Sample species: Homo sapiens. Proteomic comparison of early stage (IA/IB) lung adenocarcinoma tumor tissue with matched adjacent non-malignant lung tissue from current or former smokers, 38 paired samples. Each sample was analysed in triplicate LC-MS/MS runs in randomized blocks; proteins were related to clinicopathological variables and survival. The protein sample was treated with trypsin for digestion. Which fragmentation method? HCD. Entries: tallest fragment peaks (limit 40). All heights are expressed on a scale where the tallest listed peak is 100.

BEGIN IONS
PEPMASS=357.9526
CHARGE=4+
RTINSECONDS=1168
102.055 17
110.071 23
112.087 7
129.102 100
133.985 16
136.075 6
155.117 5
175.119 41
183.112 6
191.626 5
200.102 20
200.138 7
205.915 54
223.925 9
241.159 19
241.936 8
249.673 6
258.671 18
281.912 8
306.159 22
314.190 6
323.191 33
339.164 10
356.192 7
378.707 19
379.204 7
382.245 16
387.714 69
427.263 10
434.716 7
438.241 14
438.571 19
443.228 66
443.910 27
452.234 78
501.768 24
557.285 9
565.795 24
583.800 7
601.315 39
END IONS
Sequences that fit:
1. VKAQVEEEGKRR (confidence 99%)
Modified residues: none | Bonds covered: 9 of 11 | Protein's organism: Homo sapiens | Stretches of unproven order: G9-R11
Fragment matches: y7++ (452.234), y6++ (387.714), y7-H2O++ (443.228), y1+ (175.119), y10++ (601.315), y5++ (323.191), y11+++ (443.910), y9++ (565.795), y8++ (501.768), AQ internal (200.102), y6-H2O++ (378.707), y4++ (258.671), E immonium (102.055), b4+ (427.263), y9-NH3++ (557.285), KA internal (200.138), R-NH3 immonium (112.087), y6-NH3++ (379.204), y2-NH3+ (314.190)